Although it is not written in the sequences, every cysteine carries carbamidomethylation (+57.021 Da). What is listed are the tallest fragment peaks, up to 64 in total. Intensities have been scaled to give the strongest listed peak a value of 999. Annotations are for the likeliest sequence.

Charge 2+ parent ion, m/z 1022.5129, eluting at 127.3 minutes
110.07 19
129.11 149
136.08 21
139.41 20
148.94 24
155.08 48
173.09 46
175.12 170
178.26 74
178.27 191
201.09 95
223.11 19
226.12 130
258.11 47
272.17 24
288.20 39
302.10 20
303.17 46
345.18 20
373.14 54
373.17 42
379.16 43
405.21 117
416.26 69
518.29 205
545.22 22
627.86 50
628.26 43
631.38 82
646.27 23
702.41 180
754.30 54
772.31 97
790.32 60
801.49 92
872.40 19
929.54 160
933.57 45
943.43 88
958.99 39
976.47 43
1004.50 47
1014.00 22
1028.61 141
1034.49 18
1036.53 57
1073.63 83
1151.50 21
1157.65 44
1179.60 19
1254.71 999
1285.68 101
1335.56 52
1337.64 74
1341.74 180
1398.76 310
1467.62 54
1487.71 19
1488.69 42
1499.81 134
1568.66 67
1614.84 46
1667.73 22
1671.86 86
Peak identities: 175.12 is y1 +R, 405.21 is y3 +TE, 518.29 is y4 +L, 631.38 is y5 +I, 702.41 is y6 +A, 801.49 is y7 +V, 929.54 is y8 +Q, 1028.61 is y9 +V, 1157.65 is y10 +E, 1254.71 is y11 +P, 627.86 is y11++, 1341.74 is y12 +S, 1398.76 is y13 +G, 1499.81 is y14 +T, 1614.84 is y15 +D, 1671.86 is y16 +G, 173.09 is b2 +AT, 373.17 is b4 +AE, 545.22 is b6 +GD, 646.27 is b7 +T, 790.32 is b9 +GS, 155.08 is b2-H2O, 226.12 is b3-H2O, 628.26 is b7-H2O, 772.31 is b9-H2O, 345.18 is a4, 1014.00 is precursor-NH3++, 201.09 is int(AE), 258.11 is int(AEG), 302.10 is int(EGD), 373.14 is int(AEGD)
Best match: ATAEGDTGSPEVQVAILTER [0.99]
Molecular formula: C85H142N24O34
Bond coverage: 16 of 19
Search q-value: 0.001
Taxon: Rhizobium etli
Observed mass: 2043.011 Da
Termini: one end was not made by the enzyme
Residues the ladder does not order: A1-T2, A3-E4, T18-E19

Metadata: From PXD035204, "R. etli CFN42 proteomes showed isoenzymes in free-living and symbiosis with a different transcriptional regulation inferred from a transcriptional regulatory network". The sample comes from Rhizobium etli CFN 42. Recorded for this sample: strain: CFN42; material: free-living cells; setting: free-living culture; time: 6 h growth; medium: minimal medium with ammonium chloride and succinate. The protease here was trypsin. Instrument used: LTQ. Fragmentation used: HCD.